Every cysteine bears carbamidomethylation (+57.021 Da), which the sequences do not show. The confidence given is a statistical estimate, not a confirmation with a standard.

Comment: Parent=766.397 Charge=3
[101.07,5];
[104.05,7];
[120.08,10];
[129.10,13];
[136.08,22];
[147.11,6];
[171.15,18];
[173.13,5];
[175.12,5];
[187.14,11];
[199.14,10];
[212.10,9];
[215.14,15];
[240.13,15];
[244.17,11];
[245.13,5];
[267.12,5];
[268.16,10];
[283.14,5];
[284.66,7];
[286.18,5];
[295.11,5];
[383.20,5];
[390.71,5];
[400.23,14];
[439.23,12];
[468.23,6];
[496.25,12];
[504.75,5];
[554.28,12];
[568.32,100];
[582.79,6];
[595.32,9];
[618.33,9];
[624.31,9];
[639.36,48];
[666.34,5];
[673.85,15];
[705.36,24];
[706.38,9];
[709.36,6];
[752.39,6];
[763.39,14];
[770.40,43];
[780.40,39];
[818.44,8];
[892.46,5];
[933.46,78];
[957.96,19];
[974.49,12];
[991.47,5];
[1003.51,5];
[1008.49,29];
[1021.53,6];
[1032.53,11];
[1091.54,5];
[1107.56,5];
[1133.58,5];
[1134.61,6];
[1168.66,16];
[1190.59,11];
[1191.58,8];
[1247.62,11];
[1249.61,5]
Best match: NPANVVNAPMVGTVYMAPAPGAR, fairly high; PNANVVNAPMVGTVYMAPAPGAR, very low
These differ by one swap of neighbours.
Formula: C100H161N29O29S2; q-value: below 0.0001
Assigned peaks (first sequence): 104.05: imm. M, 136.08: imm. Y, 171.15: internal VV-CO, 175.12: y1, 199.14: internal VV, 212.10: b2, 240.13: internal APA, 267.12: internal YM-CO, 283.14: b3, 284.66: y6^2, 295.11: internal YM, 383.20: y4-NH3, 400.23: y4, 496.25: b5, 568.32: y6, 595.32: b6, 639.36: y7, 709.36: b7, 770.40: y8, 780.40: b8, 892.46: y18-H2O^2, 933.46: y9, 991.47: b10-NH3, 1008.49: b10, 1032.53: y10, 1107.56: b11, 1133.58: y11, 1190.59: y12, 1247.62: b13-H2O

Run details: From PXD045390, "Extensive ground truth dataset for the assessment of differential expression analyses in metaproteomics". Cleavage enzyme: trypsin. Instrument used: Orbitrap Exploris 480. Fragmentation used: HCD.